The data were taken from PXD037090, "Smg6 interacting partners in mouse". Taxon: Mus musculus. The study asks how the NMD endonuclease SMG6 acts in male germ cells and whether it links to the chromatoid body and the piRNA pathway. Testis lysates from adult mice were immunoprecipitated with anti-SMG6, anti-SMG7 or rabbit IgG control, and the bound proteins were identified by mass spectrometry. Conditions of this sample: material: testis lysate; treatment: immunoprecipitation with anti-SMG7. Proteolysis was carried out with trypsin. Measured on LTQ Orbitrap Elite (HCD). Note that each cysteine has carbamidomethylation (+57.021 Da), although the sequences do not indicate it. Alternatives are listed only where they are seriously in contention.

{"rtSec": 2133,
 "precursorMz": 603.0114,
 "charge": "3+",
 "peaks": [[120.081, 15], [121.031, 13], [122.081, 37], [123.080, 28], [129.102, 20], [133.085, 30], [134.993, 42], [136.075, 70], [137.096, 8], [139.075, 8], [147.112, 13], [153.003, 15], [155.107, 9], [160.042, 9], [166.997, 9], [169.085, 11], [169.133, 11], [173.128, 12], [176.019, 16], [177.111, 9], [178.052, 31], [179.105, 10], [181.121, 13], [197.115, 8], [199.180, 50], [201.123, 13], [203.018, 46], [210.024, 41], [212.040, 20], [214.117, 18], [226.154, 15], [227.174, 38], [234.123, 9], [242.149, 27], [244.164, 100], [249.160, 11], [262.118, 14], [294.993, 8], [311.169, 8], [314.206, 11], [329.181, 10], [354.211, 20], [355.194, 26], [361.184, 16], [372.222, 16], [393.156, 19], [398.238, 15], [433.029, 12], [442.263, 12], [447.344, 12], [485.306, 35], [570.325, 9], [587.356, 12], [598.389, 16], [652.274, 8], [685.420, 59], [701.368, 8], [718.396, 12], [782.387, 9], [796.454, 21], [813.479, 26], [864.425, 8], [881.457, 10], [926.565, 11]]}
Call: LLVNFMYLQSLLQPK (prob. 99%)
Calculated monoisotopic mass: 1806.0114 Da | Mass error: +0.6 ppm | Intensity explained: 62% | Cleavages seen: 11 of 14 | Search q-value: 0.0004 | Protein: Nonsense-mediated mRNA decay factor SMG5 (Smg5, Q6ZPY2) | Location: 287-301 | Organism: Mus musculus | Observed mass: 1806.012 Da | Residues whose order the peaks leave open: V3-F5
Fragment annotation:
120.081 → imm F
129.102 → y1-H2O
136.075 → imm Y
147.112 → y1
173.128 → internal-SL-CO
199.180 → a2
201.123 → internal-SL
214.117 → internal-VN
226.154 → y2-H2O
227.174 → b2
234.123 → internal-NF-CO
242.149 → internal-LQ
244.164 → y2
262.118 → internal-NF
311.169 → internal-LQS-H2O
314.206 → internal-SLL
329.181 → internal-LQS
354.211 → y3-H2O
355.194 → y3-NH3
361.184 → internal-VNF
372.222 → y3
393.156 → internal-NFM
398.238 → y7-H2O++
442.263 → internal-LQSL
485.306 → y4
570.325 → b5-NH3
587.356 → b5
598.389 → y5
685.420 → y6
701.368 → b6-NH3
718.396 → b6
796.454 → y7-NH3
813.479 → y7
864.425 → b7-NH3
881.457 → b7
926.565 → y8